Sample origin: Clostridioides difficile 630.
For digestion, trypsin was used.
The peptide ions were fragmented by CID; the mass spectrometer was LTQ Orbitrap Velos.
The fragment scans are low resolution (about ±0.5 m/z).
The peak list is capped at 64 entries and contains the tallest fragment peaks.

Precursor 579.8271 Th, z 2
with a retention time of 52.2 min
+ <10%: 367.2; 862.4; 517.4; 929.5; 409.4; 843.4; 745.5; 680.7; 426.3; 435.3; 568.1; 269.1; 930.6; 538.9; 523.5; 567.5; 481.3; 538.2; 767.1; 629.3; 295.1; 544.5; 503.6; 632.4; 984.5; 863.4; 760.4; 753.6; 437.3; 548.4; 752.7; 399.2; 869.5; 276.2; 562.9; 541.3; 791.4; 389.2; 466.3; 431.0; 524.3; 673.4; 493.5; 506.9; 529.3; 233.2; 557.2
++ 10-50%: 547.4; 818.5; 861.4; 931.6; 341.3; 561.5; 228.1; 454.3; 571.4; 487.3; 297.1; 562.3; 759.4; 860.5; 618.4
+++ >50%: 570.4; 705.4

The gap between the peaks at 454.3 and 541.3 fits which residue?
The residue mass of serine (S) is 87.0, which matches the gap of 87.0.

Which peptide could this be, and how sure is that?
LNLISDNLTR (99%)

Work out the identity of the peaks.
{"228.1": "b2", "276.2": "y2", "341.3": "b3", "389.2": "y3", "426.3": "a4", "437.3": "b4-NH3", "454.3": "b4", "466.3": "y8++", "541.3": "b5", "570.4": "precursor-H2O++", "618.4": "y5", "705.4": "y6", "818.5": "y7", "931.6": "y8", "984.5": "b9"}